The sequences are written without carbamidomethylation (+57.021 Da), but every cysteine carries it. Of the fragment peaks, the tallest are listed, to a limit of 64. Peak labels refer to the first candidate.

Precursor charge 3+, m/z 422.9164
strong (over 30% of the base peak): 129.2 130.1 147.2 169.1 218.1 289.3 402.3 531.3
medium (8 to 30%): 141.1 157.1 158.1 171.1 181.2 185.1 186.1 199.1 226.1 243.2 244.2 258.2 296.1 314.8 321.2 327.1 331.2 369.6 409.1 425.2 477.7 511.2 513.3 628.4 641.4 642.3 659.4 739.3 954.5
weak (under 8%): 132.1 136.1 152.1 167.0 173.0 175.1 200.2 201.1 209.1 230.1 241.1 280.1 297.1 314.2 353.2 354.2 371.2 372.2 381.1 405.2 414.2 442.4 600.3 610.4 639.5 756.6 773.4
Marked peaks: y1-H2O at 129.2 | y1 at 147.2 | b3²⁺ at 157.1 | b2-NH3 at 209.1 | b2 at 226.1 | y2 at 244.2 | b3-NH3 at 296.1 | y3-NH3 at 314.2 | y6²⁺ at 314.8 | y3 at 331.2 | y9²⁺ at 477.7 | b5 at 511.2 | y5-H2O at 513.3 | y5 at 531.3 | y6 at 628.4 | b6 at 639.5 | y7 at 756.6 | y9 at 954.5
Leading candidate: KPSPTKPTVSPK (confidence 99%)
Molecular formula: C57H99N15O17
Theoretical neutral mass: 1265.7343 Da
Precursor mass error: -5.5 ppm
Matched intensity: 40%
Source protein: Uncharacterized protein (AB1Y20_022173, A0AB34JIK0)
Location: 82-93
Protein's organism: Prymnesium parvum

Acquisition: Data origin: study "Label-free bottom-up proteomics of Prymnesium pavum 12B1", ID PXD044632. The sample material stems from Prymnesium parvum. Sample conditions: strain: 12B1; material: lyophilized cell pellet; extract: tryptic peptides (urea/SDS lysate). Digest: trypsin. How were the spectra acquired? On Orbitrap Fusion, using HCD. Fragment tolerance: 0.5 m/z.